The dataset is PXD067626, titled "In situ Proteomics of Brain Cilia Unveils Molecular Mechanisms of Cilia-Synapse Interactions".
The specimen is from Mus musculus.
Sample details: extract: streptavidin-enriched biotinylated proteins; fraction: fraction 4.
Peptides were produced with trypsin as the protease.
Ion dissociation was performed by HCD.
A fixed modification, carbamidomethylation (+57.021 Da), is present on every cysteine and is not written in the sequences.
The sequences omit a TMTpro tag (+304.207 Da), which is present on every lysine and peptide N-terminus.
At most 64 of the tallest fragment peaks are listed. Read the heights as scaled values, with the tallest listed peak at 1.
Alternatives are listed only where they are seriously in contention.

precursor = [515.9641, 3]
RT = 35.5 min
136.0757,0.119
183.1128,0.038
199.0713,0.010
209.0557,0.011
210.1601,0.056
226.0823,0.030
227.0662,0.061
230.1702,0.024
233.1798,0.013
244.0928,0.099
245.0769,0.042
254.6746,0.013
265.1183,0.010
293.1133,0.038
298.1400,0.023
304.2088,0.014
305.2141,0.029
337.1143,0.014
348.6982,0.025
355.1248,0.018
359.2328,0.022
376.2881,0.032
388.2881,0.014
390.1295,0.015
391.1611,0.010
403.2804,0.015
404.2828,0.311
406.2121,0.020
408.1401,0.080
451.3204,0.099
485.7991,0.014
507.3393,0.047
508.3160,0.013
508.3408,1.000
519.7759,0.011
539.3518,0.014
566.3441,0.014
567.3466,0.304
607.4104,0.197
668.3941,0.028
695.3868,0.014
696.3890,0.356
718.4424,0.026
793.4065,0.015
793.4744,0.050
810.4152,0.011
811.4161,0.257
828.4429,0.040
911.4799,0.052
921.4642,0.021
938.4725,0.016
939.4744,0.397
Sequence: VYEDQVGK
Est. probability: 99%
Elemental formula: C57[13C]14H114N12[15N]4O21
Mass error: +0.6 ppm
Matched intensity: 86%
Source protein: ER membrane protein complex subunit 1 (Emc1, Q8C7X2)
Observed mass: 1544.870 Da
Termini: one end was not made by the enzyme
Labelled peaks: 451.32 y1; 508.34 y2; 254.67 y2^2; 607.41 y3; 304.21 y3^2; 404.28 b1; 567.35 b2; 696.39 b3; 811.42 b4; 939.47 b5; 718.44 y4-17; 793.41 b4-18; 921.46 b5-18; 376.29 a1; 539.35 a2; 668.39 a3; 911.48 a5; 227.07 internal ED-18; 244.09 internal DQ; 245.08 internal ED; 265.12 internal YE-28; 293.11 internal YE; 390.13 internal YED-18; 408.14 internal YED; 136.08 imm Y; 305.21 whole tag